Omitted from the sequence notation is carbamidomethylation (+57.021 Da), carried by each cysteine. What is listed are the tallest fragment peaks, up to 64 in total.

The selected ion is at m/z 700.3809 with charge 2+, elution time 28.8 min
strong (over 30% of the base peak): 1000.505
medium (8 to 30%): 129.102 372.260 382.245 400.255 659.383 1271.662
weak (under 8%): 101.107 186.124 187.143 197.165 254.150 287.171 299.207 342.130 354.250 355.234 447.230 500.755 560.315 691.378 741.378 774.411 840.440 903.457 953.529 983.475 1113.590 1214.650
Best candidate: KGTLPEDVISQGR (almost certain, 99%)
Calculated mass: 1398.7467 Da | Intensity explained: 87% | Observed mass: 1398.747 Da | Order taken from the database: S10-R13
Labelled peaks: y4 at 447.230, y5 at 560.315, y6 at 659.383, y7 at 774.411, y8 at 903.457, y9 at 1000.505, y9++ at 500.755, y10 at 1113.590, y12 at 1271.662, b2 at 186.124, b3 at 287.171, b4 at 400.255, b7 at 741.378, b8 at 840.440, b9 at 953.529, y9-NH3 at 983.475, b4-H2O at 382.245, a1 at 101.107, a4 at 372.260, parent-H2O++ at 691.378, int(PED) at 342.130

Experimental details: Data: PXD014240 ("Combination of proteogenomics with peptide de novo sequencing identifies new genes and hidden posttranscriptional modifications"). In terms of species, the sample is from Sordaria macrospora. Mycelium ground in liquid nitrogen, buffer extraction, ethanol precipitation, trypsin or GluC digestion; fractionated peptides on Ultimate 3000 nanoLC with Q Exactive HF, or unfractionated on Orbitrap Fusion Lumos for label-free quantification and PRM; PEAKS searches. Digestion: trypsin.